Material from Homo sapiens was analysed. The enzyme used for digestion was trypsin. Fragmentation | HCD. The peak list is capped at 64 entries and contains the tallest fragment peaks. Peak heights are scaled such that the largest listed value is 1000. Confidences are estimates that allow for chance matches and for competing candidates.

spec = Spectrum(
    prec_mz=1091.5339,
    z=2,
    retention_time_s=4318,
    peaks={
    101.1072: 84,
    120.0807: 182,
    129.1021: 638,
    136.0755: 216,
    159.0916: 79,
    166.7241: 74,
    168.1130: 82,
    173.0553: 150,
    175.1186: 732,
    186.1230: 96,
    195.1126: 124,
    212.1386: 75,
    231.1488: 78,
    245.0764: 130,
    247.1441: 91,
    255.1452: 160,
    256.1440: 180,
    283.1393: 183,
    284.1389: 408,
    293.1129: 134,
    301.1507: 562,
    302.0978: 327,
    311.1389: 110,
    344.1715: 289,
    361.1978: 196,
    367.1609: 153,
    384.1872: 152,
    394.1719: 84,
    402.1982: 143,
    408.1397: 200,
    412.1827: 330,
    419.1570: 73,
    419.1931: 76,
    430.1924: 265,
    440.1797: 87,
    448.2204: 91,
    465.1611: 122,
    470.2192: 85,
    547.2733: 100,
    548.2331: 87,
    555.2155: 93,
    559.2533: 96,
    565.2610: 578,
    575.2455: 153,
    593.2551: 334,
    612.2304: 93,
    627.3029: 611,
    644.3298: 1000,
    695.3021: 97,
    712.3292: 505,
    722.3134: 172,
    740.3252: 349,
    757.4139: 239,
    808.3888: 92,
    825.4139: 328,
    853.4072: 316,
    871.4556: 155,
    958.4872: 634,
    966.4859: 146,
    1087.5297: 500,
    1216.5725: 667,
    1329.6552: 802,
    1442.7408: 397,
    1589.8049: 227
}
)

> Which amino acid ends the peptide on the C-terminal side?
R, that is, arginine.

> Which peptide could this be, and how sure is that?
KGDEYFILEESNLPWWR
Certainty: high, 99%
Also possible: none

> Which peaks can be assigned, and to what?
y1 at 175.1186 | y2 at 361.1978 | y3 at 547.2733 | y4 at 644.3298 | y5 at 757.4139 | y6 at 871.4556 | y7 at 958.4872 | y8 at 1087.5297 | y9 at 1216.5725 | y10 at 1329.6552 | y11 at 1442.7408 | y12 at 1589.8049 | b2 at 186.1230 | b3 at 301.1507 | b4 at 430.1924 | b5 at 593.2551 | b6 at 740.3252 | b7 at 853.4072 | b8 at 966.4859 | y2-NH3 at 344.1715 | y4-NH3 at 627.3029 | b2-H2O at 168.1130 | b3-H2O at 283.1393 | b4-H2O at 412.1827 | b5-H2O at 575.2455 | b6-H2O at 722.3134 | a1 at 101.1072 | a4 at 402.1982 | a5 at 565.2610 | a6 at 712.3292 | a7 at 825.4139 | GD internal at 173.0553 | DE internal at 245.0764 | PW-CO internal at 256.1440 | PW internal at 284.1389 | EY internal at 293.1129 | GDE internal at 302.0978 | YF internal at 311.1389 | DEY internal at 408.1397 | EYF internal at 440.1797 | GDEY internal at 465.1611 | PWW internal at 470.2192 | imm F at 120.0807 | imm Y at 136.0755 | imm W at 159.0916

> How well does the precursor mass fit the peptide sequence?
theoretical_mz=1091.5338; error=+0.1 ppm.

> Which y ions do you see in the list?
y1, y2, y3, y4, y5, y6, y7, y8, y9, y10, y11 and y12.